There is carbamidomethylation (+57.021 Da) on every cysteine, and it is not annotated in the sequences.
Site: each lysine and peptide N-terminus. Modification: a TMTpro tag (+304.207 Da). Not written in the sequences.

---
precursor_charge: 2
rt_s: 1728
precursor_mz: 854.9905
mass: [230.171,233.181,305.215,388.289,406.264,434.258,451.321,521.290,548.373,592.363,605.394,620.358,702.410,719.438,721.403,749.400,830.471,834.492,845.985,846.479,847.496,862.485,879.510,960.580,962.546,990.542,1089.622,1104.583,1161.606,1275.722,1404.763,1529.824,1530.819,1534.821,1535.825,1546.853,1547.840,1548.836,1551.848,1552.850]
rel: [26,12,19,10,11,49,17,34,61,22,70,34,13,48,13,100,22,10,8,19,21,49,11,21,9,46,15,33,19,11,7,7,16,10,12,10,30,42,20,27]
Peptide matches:
  ESVELQNGPK | 99%
PTMs: only the fixed ones; Precursor mass error: +0.7 ppm; Share of listed intensity explained: 76%; Backbone bonds with an ion: 9 of 9; Precursor neutral mass: 1707.966 Da; Residues whose order the peaks leave open: none
Assigned peaks: 451.321 is y1; 548.373 is y2; 605.394 is y3; 719.438 is y4; 847.496 is y5; 960.580 is y6; 1089.622 is y7; 1275.722 is y9; 434.258 is b1; 521.290 is b2; 620.358 is b3; 749.400 is b4; 862.485 is b5; 990.542 is b6; 1104.583 is b7; 1161.606 is b8; 702.410 is y4-NH3; 830.471 is y5-NH3; 406.264 is a1; 592.363 is a3; 721.403 is a4; 834.492 is a5; 962.546 is a6; 845.985 is p-H2O(2+); 846.479 is p-NH3(2+); 305.215 is tag ion

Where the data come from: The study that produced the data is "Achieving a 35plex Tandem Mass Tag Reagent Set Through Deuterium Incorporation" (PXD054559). Origin (species): Homo sapiens. Proteolysis: trypsin. Method used for fragmentation: HCD.